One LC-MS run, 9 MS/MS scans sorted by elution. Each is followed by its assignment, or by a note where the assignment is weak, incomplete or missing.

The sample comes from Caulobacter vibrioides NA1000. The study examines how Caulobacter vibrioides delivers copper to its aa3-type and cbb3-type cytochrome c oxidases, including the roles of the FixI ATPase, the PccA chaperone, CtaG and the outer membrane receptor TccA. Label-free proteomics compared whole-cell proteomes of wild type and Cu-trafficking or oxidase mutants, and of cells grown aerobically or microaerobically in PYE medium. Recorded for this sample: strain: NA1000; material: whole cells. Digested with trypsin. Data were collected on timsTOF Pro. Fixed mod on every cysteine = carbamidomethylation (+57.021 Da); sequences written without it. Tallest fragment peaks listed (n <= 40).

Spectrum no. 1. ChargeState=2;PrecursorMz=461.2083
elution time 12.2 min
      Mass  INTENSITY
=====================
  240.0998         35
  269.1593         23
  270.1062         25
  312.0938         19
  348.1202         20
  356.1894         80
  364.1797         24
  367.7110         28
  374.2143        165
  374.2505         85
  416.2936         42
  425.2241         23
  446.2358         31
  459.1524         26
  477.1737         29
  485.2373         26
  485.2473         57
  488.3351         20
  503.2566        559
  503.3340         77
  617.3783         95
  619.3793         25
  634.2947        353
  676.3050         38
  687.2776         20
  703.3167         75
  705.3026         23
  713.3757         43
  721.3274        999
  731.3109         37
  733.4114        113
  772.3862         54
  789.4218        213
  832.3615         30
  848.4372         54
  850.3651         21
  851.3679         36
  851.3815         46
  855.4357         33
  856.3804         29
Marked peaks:
374.2143,y3
503.2566,y4
634.2947,y5
721.3274,y6
850.3651,y7
485.2473,y4-H2O
703.3167,y6-H2O
832.3615,y7-H2O
270.1062,b3-H2O
348.1202,internal-ESM
Suggested sequence: AESMEQAR
Estimated confidence: 99%
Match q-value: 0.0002

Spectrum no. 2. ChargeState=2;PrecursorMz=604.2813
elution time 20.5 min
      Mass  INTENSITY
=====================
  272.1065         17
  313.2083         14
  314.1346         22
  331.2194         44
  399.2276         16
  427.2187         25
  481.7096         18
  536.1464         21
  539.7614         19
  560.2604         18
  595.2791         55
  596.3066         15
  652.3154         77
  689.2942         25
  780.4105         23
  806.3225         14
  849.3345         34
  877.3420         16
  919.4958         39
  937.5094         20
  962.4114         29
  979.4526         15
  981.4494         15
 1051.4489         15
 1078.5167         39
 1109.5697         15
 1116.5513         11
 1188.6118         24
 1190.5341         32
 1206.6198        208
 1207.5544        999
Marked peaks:
331.2194,y2
979.4526,y7
1078.5167,y8
539.7614,y8++
877.3420,b7
313.2083,y2-H2O
560.2604,y4-NH3
689.2942,y5-NH3
849.3345,y6-NH3
962.4114,y7-NH3
481.7096,y7-NH3++
595.2791,parent-H2O++
1207.5544,parent
Suggested sequence: EVLCEMDRR
Estimated confidence: 90%
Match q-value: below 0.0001

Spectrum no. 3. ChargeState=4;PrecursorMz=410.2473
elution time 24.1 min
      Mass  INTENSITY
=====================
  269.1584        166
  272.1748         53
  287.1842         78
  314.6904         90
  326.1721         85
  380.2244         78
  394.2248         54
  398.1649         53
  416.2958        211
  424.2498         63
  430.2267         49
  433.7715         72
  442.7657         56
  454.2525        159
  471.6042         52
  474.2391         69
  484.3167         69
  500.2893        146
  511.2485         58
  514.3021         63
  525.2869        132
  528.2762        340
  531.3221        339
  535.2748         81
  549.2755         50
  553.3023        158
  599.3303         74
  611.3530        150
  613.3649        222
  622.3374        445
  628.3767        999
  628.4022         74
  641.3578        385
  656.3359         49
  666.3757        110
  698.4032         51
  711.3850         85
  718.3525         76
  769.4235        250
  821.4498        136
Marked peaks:
416.2958,y3
531.3221,y4
628.3767,y5
314.6904,y5++
442.7657,y8++
641.3578,b5
611.3530,y5-NH3
613.3649,a5
326.1721,internal-PDL
528.2762,internal-LREE
Suggested sequence: LLREEIAGKPDLKR
Estimated confidence: 90%
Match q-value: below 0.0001

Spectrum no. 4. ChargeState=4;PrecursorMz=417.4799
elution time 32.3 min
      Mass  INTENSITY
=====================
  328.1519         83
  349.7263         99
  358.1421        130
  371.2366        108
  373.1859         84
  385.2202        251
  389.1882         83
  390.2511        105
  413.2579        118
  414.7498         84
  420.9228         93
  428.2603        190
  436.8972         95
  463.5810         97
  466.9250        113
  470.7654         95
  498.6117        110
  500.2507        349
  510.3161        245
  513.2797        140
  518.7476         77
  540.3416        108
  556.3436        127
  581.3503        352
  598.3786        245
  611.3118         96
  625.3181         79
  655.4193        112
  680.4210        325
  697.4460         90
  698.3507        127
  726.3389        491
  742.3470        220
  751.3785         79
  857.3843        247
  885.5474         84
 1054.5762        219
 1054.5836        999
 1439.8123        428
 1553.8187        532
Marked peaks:
598.3786,y5
697.4460,y6
414.7498,y7++
1054.5836,y9
1553.8187,y13
510.3161,y4-NH3
581.3503,y5-NH3
680.4210,y6-NH3
358.1421,internal-PEM
385.2202,internal-DLR
Suggested sequence: IDLRDPEMVAVRPR
Estimated confidence: 90%
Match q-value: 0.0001

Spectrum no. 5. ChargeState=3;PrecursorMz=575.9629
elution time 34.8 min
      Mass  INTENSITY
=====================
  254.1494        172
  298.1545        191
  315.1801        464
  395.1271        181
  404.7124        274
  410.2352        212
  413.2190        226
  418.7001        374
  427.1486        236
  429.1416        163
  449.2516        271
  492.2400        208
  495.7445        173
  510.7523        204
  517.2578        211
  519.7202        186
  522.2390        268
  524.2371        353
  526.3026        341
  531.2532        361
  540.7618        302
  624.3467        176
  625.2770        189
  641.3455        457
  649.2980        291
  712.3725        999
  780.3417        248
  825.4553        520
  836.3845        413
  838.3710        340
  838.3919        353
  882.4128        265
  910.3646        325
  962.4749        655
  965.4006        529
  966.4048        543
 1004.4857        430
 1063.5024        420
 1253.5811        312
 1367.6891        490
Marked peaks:
413.2190,y3
526.3026,y4
641.3455,y5
712.3725,y6
825.4553,y7
1367.6891,y13
404.7124,y7-NH3++
254.1494,b3-H2O
Suggested sequence: LGTSLGDADAIADLHTR
Estimated confidence: 90%
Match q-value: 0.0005

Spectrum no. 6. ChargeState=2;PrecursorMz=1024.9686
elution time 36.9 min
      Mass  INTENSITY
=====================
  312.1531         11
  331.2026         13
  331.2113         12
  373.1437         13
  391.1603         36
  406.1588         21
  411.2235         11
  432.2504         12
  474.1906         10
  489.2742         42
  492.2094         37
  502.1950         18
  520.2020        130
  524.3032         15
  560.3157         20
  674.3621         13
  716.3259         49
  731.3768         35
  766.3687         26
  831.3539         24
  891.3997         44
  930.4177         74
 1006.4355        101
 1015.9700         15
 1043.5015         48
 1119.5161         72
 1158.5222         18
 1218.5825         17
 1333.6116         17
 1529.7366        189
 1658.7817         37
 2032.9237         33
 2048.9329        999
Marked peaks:
331.2113,y3
432.2504,y4
489.2742,y5
560.3157,y6
674.3621,y7
731.3768,y8
891.3997,y9
1006.4355,y10
1119.5161,y11
1218.5825,y12
1333.6116,y13
1529.7366,y15
1658.7817,y16
391.1603,b4
520.2020,b5
716.3259,b7
831.3539,b8
930.4177,b9
1043.5015,b10
1158.5222,b11
373.1437,b4-H2O
502.1950,b5-H2O
492.2094,a5
1015.9700,parent-H2O++
2048.9329,parent
312.1531,internal-PVD
406.1588,internal-FEE
411.2235,internal-PVDV
524.3032,internal-PVDVI
Suggested sequence: GGFEEPVDVIDCGNAGTGVR
Estimated confidence: 99%
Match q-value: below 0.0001

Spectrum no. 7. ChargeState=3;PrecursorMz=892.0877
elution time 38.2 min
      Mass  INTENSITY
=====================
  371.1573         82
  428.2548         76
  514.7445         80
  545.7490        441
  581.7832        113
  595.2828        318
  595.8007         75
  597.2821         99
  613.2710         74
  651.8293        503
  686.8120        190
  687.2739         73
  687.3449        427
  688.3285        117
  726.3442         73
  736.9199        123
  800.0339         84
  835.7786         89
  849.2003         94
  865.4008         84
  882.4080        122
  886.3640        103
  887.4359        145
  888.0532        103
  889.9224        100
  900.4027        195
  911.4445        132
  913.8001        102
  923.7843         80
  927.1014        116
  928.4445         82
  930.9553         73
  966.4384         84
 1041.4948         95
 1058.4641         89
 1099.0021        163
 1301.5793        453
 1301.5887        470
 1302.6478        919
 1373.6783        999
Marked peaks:
595.2828,y5
1301.5793,y11
686.8120,y12++
545.7490,b10++
1302.6478,b12
651.8293,b12++
1373.6783,b13
687.3449,b13++
Suggested sequence: ETAEHHQSGIVIAPSLDYMDAAYR
Estimated confidence: 60%
Alternatives: none of these (prob. 40%)

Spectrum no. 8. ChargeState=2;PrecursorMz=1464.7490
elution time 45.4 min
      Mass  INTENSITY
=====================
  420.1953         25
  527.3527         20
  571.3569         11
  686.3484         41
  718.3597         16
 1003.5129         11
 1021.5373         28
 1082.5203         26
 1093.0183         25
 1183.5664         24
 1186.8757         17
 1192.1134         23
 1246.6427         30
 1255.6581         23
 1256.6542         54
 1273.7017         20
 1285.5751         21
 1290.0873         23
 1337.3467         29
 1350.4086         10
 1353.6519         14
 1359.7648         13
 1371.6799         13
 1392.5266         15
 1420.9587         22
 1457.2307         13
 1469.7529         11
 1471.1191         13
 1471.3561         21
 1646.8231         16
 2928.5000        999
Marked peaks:
527.3527,y5
1021.5373,y9
1246.6427,y11
1255.6581,y24++
686.3484,b7
1371.6799,b14
1003.5129,y9-H2O
1353.6519,b14-H2O
2928.5000,parent
Suggested sequence: EAFAPAVLGLEGESPTLPQTDYDPIVAK
Estimated confidence: 60%
Alternatives: none of these (prob. 40%)

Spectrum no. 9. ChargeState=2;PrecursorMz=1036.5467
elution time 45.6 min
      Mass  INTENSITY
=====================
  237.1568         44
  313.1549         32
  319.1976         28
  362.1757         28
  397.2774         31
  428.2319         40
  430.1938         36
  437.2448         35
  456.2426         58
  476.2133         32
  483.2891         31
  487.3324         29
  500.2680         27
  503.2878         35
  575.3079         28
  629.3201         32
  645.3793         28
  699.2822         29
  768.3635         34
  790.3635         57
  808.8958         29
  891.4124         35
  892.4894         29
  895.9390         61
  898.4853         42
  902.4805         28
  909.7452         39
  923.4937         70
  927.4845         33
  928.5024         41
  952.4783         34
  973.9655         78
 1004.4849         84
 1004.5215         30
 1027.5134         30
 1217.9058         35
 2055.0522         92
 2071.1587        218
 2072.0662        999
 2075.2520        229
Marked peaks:
790.3635,y7
891.4124,y8
1004.4849,y9
456.2426,b4
Suggested sequence: LDLNSEGLLLLTNDGELSR
Estimated confidence: 60%
Alternatives: none of these (prob. 40%)